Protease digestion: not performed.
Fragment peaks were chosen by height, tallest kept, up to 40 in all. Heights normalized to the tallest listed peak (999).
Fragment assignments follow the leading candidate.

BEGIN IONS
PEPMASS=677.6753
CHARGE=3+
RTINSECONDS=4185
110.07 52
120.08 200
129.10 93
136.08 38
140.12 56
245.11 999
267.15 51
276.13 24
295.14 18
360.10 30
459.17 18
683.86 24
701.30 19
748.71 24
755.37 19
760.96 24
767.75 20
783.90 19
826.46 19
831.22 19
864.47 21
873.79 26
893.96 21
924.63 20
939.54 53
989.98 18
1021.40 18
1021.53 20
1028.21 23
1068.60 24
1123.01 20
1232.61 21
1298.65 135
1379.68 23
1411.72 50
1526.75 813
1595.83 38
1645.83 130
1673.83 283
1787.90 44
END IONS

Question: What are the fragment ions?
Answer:
120.08 immonium F
245.11 y(2)
267.15 a(2)
276.13 FQ internal
295.14 b(2)
360.10 EDD internal
459.17 DDLD internal
755.37 b(12)-NH3 2+
826.46 b(6)
893.96 b(14) 2+
939.54 b(7)
1068.60 b(8)
1298.65 b(10)
1411.72 b(11)
1526.75 b(12)
1645.83 a(13)
1673.83 b(13)

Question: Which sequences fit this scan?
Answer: FFKKFQIEDDLDFLPE, high

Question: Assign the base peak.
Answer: That's y(2) at m/z 245.11, in other words the last 2 residues (PE), charge 1+.

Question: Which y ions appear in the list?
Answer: y2.

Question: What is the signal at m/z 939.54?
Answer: Ion b(7) is the peak at m/z 939.54: the first 7 residues (FFKKFQI), charge 1+.